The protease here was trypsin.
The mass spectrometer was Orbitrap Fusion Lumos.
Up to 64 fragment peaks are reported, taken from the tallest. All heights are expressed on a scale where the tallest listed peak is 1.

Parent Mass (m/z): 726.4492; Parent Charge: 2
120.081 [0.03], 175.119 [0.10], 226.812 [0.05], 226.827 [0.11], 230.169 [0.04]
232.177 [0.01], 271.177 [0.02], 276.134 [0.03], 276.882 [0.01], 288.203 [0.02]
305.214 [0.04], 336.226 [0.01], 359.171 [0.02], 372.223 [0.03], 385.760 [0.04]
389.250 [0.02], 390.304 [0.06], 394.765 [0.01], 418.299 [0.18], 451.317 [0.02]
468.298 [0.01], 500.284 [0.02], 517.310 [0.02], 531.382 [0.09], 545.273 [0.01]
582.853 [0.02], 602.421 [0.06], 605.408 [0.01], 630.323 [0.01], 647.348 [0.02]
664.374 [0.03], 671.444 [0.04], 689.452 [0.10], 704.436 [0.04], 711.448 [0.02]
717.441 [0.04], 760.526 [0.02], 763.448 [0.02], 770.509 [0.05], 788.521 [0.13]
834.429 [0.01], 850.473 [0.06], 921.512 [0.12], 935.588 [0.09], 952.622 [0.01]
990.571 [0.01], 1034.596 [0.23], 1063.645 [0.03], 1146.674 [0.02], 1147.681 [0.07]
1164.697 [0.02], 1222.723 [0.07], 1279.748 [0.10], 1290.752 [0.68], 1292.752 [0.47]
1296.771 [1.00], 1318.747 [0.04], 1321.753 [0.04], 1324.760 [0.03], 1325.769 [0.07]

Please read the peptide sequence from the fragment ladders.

Given a precursor m/z of 726.4492 and a charge of 2+, the neutral mass equals 1450.884 Da.

From a start of water plus a proton (19.018), the y ions read from the C-terminal end:
y1 175.119: +156.101 = R
y2 288.203: +113.084 = L/I
y3 389.250: +101.047 = T
y4 517.310: +128.060 = Q
y5 664.374: +147.064 = F
y6 763.448: +99.074 = V
y7 850.473: +87.025 = S
y8 921.512: +71.039 = A
y9 1034.596: +113.084 = L/I
MH+ exceeds the last y ion by 417.30, corresponding to L/I with the terminal +304.21

We read the b series from the N-terminus, starting from a proton (1.007):
b1 418.299: +417.292 = L/I with the terminal +304.21
b2 531.382: +113.083 = L/I
b3 602.421: +71.039 = A
b4 689.452: +87.031 = S
b5 788.521: +99.069 = V
b6 935.588: +147.067 = F
b7 1063.645: +128.057 = Q
b8 1164.697: +101.052 = T
Step from the last b ion to MH+ less water: 269.18 = a gap consistent with L/I + R

The peptide in the match is [TMTpro]-LLASVFQTLR, at 1450.883 Da by calculation. Telling L from I takes more than these masses.

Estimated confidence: very high, 99%
Fragment matches: immonium F (120.081), y1 (175.119), y2-NH3 (271.177), y2 (288.203), tag ion (305.214), y3-NH3 (372.223), y3 (389.250), a1 (390.304), b1 (418.299), y4-NH3 (500.284), y4 (517.310), b2 (531.382), b3 (602.421), y5-NH3 (647.348), y5 (664.374), b4-H2O (671.444), b4 (689.452), prec-H2O^2 (717.441), a5 (760.526), y6 (763.448), b5-H2O (770.509), b5 (788.521), y7 (850.473), y8 (921.512), b6 (935.588), y9 (1034.596), b7 (1063.645), b8-H2O (1146.674), b8-NH3 (1147.681), b8 (1164.697)